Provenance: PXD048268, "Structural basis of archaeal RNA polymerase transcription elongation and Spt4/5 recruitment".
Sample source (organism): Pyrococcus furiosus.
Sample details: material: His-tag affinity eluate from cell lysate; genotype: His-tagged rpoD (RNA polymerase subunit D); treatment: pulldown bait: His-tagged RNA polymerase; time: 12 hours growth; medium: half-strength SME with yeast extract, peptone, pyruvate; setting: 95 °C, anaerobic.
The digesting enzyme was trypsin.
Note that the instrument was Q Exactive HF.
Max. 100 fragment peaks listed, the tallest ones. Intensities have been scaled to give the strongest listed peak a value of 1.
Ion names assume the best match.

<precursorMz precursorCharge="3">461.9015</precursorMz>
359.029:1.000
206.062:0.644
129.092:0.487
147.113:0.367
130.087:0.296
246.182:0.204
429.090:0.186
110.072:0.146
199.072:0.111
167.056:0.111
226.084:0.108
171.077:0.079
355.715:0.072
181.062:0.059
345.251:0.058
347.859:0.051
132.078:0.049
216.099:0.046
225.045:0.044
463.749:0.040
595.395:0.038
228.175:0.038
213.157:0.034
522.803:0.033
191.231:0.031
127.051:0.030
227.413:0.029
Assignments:
  110.072 imm(H)
  130.087 y1-NH3
  147.113 y1
  199.072 b2-NH3
  216.099 b2
  246.182 y2
  345.251 y3
  355.715 y6 2+
  463.749 y8 2+
  595.395 y5
Proposed peptide: TNQNTDDHLVVK [0.99]
Elemental formula: C57H94N18O22
Error: +2.6 ppm
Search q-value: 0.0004
Protein: tRNA(Ile2) 2-agmatinylcytidine synthetase TiaS (tiaS, A0A5C0XU96)
Residues: 246-257